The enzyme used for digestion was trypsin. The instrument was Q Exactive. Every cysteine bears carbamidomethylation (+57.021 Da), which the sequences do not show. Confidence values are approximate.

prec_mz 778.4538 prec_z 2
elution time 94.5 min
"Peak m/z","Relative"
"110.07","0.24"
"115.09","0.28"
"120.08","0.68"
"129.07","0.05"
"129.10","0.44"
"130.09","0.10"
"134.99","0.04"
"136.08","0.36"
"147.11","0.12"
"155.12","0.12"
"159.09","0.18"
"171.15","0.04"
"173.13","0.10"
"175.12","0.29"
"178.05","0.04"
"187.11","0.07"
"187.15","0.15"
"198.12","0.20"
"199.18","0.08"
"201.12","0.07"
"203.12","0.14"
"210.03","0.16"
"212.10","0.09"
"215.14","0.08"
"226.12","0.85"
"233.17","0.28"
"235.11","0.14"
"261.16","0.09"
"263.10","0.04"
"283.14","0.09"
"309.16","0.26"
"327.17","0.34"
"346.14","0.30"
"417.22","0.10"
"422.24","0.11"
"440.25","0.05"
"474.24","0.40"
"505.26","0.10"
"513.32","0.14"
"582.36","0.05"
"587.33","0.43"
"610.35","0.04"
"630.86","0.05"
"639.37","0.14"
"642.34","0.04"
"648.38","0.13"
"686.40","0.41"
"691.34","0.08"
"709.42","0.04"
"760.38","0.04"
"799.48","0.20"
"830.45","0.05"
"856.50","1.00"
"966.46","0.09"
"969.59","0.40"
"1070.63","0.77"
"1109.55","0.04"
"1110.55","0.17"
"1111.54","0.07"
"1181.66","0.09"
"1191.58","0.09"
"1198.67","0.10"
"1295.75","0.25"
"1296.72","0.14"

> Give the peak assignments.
{"immonium F": 120.08, "GA internal": 129.07, "y1": 175.12, "TL-CO internal": 187.15, "PQ-CO internal": 198.12, "TL internal": 215.14, "PQ internal": 226.12, "a2": 233.17, "b2": 261.16, "PQT-H2O internal": 309.16, "PQT internal": 327.17, "y4": 417.22, "LPQT internal": 440.25, "y5": 474.24, "y13-H2O^2": 639.37, "y13^2": 648.38, "y7": 686.40, "y8": 799.48, "y9": 856.50, "y11": 1070.63, "y12-NH3": 1181.66, "y13": 1295.75}

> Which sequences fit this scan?
1) FLPQTLGLVIGGANR | 0.99

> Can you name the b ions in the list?
b2.

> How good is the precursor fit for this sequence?
We calculate m/z 778.4514, so the error is +3.1 ppm.

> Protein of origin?
ATP-dependent RNA helicase (BN1205_097020, B9PIG8), residues 183 to 197.

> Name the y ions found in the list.
y1, y4, y5, y7, y8, y9, y11 and y13.